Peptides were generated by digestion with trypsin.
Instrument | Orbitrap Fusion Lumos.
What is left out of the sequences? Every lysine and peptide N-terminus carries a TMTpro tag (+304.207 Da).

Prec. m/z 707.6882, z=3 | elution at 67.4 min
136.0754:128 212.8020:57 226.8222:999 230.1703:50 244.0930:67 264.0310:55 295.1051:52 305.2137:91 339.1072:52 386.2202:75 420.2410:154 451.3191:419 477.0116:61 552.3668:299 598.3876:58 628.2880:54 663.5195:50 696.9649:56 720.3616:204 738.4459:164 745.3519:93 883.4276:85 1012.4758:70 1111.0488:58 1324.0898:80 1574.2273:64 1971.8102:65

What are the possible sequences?
DWNYENEQWTK, very high

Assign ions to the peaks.
  451.32 y1
  552.37 y2
  720.36 b3
  738.45 y3
  420.24 b1
  136.08 imm(Y)
  305.21 tag ion
  883.43 b4
  1012.48 b5
  244.09 internal-EN

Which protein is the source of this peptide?
Acyltransferase family protein (Bd2895, Q6MJ88), residues 3 to 13.

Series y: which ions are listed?
y1, y2 and y3.